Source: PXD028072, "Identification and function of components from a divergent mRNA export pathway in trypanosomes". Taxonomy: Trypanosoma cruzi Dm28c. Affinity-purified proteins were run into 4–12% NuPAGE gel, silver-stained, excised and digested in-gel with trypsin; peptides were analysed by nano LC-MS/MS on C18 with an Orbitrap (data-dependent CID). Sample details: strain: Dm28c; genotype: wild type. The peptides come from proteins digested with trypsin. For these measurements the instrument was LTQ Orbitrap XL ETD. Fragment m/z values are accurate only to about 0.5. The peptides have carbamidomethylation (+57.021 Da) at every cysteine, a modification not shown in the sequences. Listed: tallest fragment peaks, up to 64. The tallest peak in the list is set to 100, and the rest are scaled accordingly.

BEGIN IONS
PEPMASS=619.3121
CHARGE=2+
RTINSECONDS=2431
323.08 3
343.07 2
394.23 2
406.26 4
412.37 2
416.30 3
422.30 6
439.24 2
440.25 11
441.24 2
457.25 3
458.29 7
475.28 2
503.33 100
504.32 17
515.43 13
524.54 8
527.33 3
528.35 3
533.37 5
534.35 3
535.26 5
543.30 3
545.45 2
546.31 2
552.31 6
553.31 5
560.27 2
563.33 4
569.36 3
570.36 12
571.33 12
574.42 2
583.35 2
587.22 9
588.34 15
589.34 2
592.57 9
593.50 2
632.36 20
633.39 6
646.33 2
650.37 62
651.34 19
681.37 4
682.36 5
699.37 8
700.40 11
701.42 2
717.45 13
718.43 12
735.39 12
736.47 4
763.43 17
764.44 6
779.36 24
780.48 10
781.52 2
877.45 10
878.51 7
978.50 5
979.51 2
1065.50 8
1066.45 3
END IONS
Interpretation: TASTNLFPGSSR
Certainty: secure, 99%
Modified residues: none | Molecular formula: C52H84N16O19 | Explained intensity: 64% | Backbone bonds with an ion: 7 of 11 | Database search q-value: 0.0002 | Protein: Flagellar attachment zone protein 1 conserved domain-containing protein (TCDM_05004, V5AZQ0)
Matched peaks: 406.26 y4; 439.24 y8++; 457.25 b5-H2O; 458.29 b5-NH3; 475.28 b5; 503.33 y5; 504.32 y5 M+1; 533.37 y10++; 570.36 b6-H2O; 571.33 b6-NH3; 588.34 b6; 589.34 b6 M+1; 632.36 y6-H2O; 650.37 y6; 651.34 y6 M+1; 717.45 b7-H2O; 735.39 b7; 736.47 b7 M+1; 763.43 y7; 764.44 y7 M+1; 877.45 y8; 878.51 y8 M+1; 978.50 y9; 979.51 y9 M+1; 1065.50 y10; 1066.45 y10 M+1